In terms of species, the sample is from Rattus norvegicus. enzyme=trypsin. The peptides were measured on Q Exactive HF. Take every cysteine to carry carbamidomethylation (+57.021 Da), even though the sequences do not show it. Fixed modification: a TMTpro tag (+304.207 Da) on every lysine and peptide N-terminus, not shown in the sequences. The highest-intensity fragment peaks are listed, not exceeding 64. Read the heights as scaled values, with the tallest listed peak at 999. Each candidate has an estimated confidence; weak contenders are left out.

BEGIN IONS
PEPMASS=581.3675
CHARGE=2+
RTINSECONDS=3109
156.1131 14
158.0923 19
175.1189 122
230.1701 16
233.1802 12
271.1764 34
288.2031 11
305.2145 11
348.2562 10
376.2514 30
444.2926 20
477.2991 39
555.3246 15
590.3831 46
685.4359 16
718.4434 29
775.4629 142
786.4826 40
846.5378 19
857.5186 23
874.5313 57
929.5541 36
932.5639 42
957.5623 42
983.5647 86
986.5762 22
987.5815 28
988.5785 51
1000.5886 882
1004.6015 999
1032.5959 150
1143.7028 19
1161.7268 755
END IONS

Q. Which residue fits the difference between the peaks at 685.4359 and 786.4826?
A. Observed difference: 101.0467. Matching residue: threonine (T). Residue mass: 101.0477.

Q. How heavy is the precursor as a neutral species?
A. 1160.720 Da, calculated as (m/z − 1.00728) × 2.

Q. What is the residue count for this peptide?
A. Residue count: 8.

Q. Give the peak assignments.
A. 175.1189 [y1], 288.2031 [y2], 444.2926 [y4], 685.4359 [y6], 786.4826 [y7], 376.2514 [b1], 477.2991 [b2], 590.3831 [b3], 718.4434 [b4], 775.4629 [b5], 874.5313 [b6], 158.0923 [y1-NH3], 271.1764 [y2-NH3], 555.3246 [y5-NH3], 348.2562 [a1], 846.5378 [a6], 1161.7268 [p], 305.2145 [tag ion]

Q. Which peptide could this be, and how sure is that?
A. ATIQGVLR (very high)

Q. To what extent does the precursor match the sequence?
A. That is an error of +0.2 ppm, since the calculated m/z is 581.3674.